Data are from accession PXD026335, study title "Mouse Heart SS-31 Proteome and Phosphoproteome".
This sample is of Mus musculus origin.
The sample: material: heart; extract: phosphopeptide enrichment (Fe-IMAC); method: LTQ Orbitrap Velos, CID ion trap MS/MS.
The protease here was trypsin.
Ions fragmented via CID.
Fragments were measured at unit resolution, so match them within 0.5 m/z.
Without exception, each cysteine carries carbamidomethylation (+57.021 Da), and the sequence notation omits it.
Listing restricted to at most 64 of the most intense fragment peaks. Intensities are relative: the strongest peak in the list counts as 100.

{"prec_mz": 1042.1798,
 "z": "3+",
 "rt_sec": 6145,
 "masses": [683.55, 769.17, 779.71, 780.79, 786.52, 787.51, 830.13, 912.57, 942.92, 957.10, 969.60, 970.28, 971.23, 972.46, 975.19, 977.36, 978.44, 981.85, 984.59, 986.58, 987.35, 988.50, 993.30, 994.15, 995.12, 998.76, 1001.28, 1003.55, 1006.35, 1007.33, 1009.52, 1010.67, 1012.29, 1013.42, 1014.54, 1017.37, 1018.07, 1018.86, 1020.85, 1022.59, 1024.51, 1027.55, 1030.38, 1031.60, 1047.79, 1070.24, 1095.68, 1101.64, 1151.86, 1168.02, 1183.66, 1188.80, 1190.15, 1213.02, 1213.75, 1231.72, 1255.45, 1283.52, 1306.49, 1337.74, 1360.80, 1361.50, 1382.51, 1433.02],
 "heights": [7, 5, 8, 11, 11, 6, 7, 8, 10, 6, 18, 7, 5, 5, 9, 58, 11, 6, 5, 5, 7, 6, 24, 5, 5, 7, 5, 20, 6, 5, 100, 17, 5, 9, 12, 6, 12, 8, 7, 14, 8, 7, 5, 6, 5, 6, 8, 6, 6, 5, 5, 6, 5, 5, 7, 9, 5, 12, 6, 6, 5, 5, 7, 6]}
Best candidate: no reliable match
Neutral mass: 3123.518 Da